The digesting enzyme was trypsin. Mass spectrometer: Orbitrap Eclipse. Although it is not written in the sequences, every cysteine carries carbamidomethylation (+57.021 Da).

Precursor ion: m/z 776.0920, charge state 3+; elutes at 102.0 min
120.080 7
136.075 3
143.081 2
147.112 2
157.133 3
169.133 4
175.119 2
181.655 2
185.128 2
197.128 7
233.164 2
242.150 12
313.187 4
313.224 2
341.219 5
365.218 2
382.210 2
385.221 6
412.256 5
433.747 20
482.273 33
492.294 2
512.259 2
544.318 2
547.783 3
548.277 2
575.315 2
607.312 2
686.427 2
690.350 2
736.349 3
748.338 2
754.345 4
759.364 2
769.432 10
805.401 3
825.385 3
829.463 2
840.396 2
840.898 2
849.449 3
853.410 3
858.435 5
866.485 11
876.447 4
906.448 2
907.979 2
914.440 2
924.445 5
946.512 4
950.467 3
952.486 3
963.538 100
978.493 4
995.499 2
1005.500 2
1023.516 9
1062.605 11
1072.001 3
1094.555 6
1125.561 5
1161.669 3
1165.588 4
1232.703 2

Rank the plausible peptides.
AAVVAYETAFAAVVPPPQIAANR (prob. 99%)

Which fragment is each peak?
120.080 (imm. F), 136.075 (imm. Y), 143.081 (b(2)), 157.133 (int(IA-CO)), 169.133 (int(VP-CO)), 175.119 (y(1)), 185.128 (int(IA)), 197.128 (int(VP)), 242.150 (b(3)), 313.187 (int(QIA)), 313.224 (a(4)), 341.219 (b(4)), 385.221 (y(7)++), 412.256 (b(5)), 433.747 (y(8)++), 482.273 (y(9)++), 544.318 (y(5)), 575.315 (b(6)), 769.432 (y(7)), 805.401 (b(8)), 849.449 (y(8)-NH3), 858.435 (b(9)-H2O), 866.485 (y(8)), 876.447 (b(9)), 946.512 (y(9)-NH3), 963.538 (y(9)), 1005.500 (b(10)-H2O), 1023.516 (b(10)), 1062.605 (y(10)), 1094.555 (b(11)), 1161.669 (y(11)), 1165.588 (b(12)), 1232.703 (y(12))

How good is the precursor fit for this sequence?
The calculated m/z equals 776.0900; accordingly, the error equals +2.6 ppm.

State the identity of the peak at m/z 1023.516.
Identity of m/z 1023.516: b(10) - the first 10 residues (AAVVAYETAF), charge 1+.

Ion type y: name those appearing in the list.
y1, y5, y7, y8, y9, y10, y11 and y12.